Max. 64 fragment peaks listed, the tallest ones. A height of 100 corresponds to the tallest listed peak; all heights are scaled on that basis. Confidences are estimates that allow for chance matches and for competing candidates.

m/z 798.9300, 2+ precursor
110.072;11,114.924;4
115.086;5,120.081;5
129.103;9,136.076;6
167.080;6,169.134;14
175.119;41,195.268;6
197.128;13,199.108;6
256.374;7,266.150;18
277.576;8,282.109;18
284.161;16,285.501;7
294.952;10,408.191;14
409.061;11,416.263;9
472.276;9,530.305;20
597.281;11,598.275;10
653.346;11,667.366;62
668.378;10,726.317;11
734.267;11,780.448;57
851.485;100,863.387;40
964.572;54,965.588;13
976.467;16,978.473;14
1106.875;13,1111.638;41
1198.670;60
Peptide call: DSPVSFLALHNQIR (very high)
Mods: none
Calculated monoisotopic mass: 1595.8420 Da
Mass error: +2.2 ppm
Intensity explained: 67%
Backbone bonds with an ion: 9 of 13
Source protein: Regulator of nonsense transcripts 1 (UPF1, Q92900)
Location: 564-577
Protein's organism: Homo sapiens
Measured neutral mass: 1595.845 Da
Ion assignments:
y1	175.119
y3	416.263
y4	530.305
y5	667.366
y6	780.448
y7	851.485
y8	964.572
y9	1111.638
y10	1198.670
b3-H2O	282.109
int(PV-CO)	169.134
int(PV)	197.128
int(SPV-H2O)	266.150
int(SPV)	284.161
immonium H	110.072
immonium F	120.081

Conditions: Sample organism: Homo sapiens. Fragmentation by HCD.